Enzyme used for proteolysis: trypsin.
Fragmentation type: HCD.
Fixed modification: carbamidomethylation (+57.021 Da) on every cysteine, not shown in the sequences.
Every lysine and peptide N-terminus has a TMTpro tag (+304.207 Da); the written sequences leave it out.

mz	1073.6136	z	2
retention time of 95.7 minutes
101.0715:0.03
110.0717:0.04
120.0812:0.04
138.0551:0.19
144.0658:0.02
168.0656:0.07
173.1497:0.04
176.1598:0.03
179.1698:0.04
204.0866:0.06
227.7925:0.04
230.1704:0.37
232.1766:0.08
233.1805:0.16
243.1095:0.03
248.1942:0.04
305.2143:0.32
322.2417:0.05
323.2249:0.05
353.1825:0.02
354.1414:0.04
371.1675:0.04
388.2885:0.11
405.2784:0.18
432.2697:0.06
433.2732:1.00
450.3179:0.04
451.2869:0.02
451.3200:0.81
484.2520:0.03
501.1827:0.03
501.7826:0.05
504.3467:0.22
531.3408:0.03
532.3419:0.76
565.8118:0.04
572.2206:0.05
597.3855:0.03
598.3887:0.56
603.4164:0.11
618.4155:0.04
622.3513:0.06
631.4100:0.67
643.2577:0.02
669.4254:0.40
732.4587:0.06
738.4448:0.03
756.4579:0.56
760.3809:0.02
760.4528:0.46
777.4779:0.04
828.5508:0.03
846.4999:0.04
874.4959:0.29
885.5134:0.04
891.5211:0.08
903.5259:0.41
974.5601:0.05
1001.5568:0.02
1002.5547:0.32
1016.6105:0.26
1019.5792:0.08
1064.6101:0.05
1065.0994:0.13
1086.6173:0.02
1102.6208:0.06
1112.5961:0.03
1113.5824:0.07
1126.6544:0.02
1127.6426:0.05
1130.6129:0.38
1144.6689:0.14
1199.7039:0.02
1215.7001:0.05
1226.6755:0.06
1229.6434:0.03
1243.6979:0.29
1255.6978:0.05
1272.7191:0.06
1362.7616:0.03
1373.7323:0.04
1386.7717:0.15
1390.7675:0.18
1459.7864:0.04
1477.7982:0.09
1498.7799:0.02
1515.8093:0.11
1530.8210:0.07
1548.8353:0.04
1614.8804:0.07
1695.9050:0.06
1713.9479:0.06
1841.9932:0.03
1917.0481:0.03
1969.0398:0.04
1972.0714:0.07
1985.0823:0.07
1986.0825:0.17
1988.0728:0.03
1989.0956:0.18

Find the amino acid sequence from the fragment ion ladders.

The precursor, m/z 1073.6136 with charge state 2+, has neutral mass 2145.213 Da.

In the y series, reading runs from the C-terminus and begins at water plus a proton (19.018):
y1 451.3200: +432.3022 = K(+304.21)
y2 598.3887: +147.0687 = F
y3 669.4254: +71.0367 = A
y4 756.4579: +87.0325 = S
y5 903.5259: +147.0680 = F
y6 1016.6105: +113.0846 = L/I
y7 1144.6689: +128.0584 = Q
y8 1272.7191: +128.0502 = Q
y9 1386.7717: +114.0526 = N
y10 1515.8093: +129.0376 = E
y11 1614.8804: +99.0711 = V
y12 1713.9479: +99.0675 = V
From: last y ion; to: whole peptide (MH+); difference: 432.27 = Q with the terminal +304.21

Here is the b series, read from the N-terminus and starting from a proton (1.007):
b1 433.2732: +432.2659 = Q with the terminal +304.21
b2 532.3419: +99.0687 = V
b3 631.4100: +99.0681 = V
b4 760.4528: +129.0428 = E
b5 874.4959: +114.0431 = N
b6 1002.5547: +128.0588 = Q
b7 1130.6129: +128.0582 = Q
b8 1243.6979: +113.0850 = L/I
b9 1390.7675: +147.0696 = F
b10 1477.7982: +87.0307 = S
b11 1548.8353: +71.0371 = A
b12 1695.9050: +147.0697 = F
Going from the last b ion to the whole peptide (MH+ minus water): 432.30 = K(+304.21)

The assignment is QVVENQQLFSAFK, and calculation gives its mass as 2145.208 Da. Note that the steps do not separate L from I.

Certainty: 0.99
Labelled peaks: imm. Q = 101.07, imm. F = 120.08, int(NQ) = 243.11, tag ion = 305.21, int(NQQ) = 371.17, a1 = 405.28, b1 = 433.27, y1 = 451.32, int(NQQL) = 484.25, a2 = 504.35, b2 = 532.34, y2 = 598.39, a3 = 603.42, b3 = 631.41, y3 = 669.43, a4 = 732.46, y4-H2O = 738.44, y4 = 756.46, b4 = 760.45, a5 = 846.50, b5 = 874.50, y5-H2O = 885.51, y5 = 903.53, a6 = 974.56, b6 = 1002.55, y6 = 1016.61, parent-H2O 2+ = 1064.61, parent-NH3 2+ = 1065.10, a7 = 1102.62, b7-H2O = 1112.60, b7-NH3 = 1113.58, y7-H2O = 1126.65, y7-NH3 = 1127.64, b7 = 1130.61, y7 = 1144.67, a8 = 1215.70, b8-NH3 = 1226.68, b8 = 1243.70, y8-NH3 = 1255.70, y8 = 1272.72, b9-NH3 = 1373.73, y9 = 1386.77, b9 = 1390.77, b10-H2O = 1459.79, b10 = 1477.80, y10-NH3 = 1498.78, y10 = 1515.81, b11-H2O = 1530.82, b11 = 1548.84, y11 = 1614.88, b12 = 1695.91, y12 = 1713.95